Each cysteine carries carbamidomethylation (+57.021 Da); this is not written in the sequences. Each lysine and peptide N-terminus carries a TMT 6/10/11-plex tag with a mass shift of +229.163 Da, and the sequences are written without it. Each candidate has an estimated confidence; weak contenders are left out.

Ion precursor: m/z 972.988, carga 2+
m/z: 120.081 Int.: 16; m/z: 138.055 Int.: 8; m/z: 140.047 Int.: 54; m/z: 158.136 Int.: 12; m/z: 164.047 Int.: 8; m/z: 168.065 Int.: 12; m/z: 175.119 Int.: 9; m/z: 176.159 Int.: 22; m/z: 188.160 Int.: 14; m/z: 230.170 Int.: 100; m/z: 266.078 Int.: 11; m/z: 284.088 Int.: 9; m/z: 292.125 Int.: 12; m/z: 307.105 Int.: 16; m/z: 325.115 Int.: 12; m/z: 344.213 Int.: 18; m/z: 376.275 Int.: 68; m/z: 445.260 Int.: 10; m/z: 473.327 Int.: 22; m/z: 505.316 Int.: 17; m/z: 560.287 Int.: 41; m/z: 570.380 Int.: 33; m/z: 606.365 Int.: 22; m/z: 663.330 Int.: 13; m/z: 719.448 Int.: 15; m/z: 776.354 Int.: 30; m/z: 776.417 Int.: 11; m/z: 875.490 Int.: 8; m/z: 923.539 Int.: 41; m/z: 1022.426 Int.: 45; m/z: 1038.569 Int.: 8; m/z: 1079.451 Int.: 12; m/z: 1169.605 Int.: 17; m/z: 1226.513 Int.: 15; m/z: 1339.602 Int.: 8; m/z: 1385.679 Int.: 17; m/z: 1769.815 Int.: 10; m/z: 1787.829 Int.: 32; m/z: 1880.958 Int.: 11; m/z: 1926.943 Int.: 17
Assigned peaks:
y1	376.275
y2	505.316
y3	606.365
y4	719.448
y6	923.539
y7	1038.569
y8	1169.605
y10	1385.679
b1	344.213
b2	445.260
b3	560.287
b5	776.354
b7	1022.426
b8	1079.451
b9	1226.513
b10	1339.602
imm F	120.081
tag ion	230.170
Call: NTDTDMDGFLTEK (confident)
Chemical formula: C77[13C]8H135N17[15N]2O30S
Matched intensity: 58%
Bond coverage: 11 of 12
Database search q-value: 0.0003
Source protein: Reticulocalbin-3 (NEMVEDRAFT_v1g248118, A7SYN5)
Position in protein: 316-328
Observed mass: 1943.961 Da
Order not fixed by the main ion series: T4-D5

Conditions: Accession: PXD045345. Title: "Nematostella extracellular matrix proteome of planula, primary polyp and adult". The origin of the sample is Nematostella vectensis. Sample details: material: decellularized mesoglea (extracellular matrix). The proteins had been digested by trypsin. Tandem mass spectra were obtained on Q Exactive.